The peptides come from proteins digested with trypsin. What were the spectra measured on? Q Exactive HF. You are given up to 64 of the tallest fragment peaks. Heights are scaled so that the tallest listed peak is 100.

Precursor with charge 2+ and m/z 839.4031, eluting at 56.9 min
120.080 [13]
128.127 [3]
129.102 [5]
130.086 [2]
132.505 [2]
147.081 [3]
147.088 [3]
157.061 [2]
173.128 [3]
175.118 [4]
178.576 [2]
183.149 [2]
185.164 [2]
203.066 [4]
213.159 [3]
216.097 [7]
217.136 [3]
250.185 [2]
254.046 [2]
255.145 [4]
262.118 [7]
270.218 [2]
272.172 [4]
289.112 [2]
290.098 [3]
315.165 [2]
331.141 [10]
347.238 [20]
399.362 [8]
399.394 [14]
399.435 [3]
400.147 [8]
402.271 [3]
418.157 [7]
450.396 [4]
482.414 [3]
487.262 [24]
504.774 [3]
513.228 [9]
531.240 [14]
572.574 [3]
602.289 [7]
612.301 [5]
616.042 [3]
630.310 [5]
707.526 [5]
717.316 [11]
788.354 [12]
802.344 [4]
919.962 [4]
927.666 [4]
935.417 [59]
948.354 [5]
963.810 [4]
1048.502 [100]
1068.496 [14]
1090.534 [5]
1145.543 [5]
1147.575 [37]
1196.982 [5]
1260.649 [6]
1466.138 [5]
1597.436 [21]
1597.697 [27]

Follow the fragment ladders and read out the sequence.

The precursor has m/z 839.4031 and charge 2+, which gives a neutral mass of 1676.792 Da.

y ions, from the C-terminus, starting at water plus a proton (19.018):
y1 175.118: +156.100 = R
y2 272.172: +97.054 = P
y4 487.262: +215.090 = a mass that would fit N + T, or Q + S
y5 602.289: +115.027 = D
y6 717.316: +115.027 = D
y7 788.354: +71.038 = A
y8 935.417: +147.063 = F
y9 1048.502: +113.085 = L/I
y10 1147.575: +99.073 = V
y11 1260.649: +113.074 = L/I
Beyond the last y ion, up to the whole peptide (MH+): 417.15 = an open gap

From a start of one proton (1.007), the b ions read from the N-terminal end:
b2 203.066: +202.059 = a mass that would fit A + M, or D + S
b3 290.098: +87.032 = S
b4 418.157: +128.059 = Q
b5 531.240: +113.083 = L/I
b6 630.310: +99.070 = V

Combined: <202.059>SQLVLFADD<215.090>PR. These steps give only the mass of each gap. I and L are not distinguished.

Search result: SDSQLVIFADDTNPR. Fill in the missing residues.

SD weighs 202.059, for the gap of 202.059.
TN weighs 215.091, for the gap of 215.090.
Peptide mass: 1676.801 Da (calculated).

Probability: 0.99
Fragment matches: imm F 120.080, y1 175.118, int LV-CO 185.164, b2 203.066, int LV 213.159, int SQ 216.097, y2-NH3 255.145, y2 272.172, b3 290.098, b4-H2O 400.147, b4 418.157, y4 487.262, b5-H2O 513.228, b5 531.240, y5 602.289, b6-H2O 612.301, b6 630.310, y6 717.316, y7 788.354, y8 935.417, y9 1048.502, y10 1147.575, y11 1260.649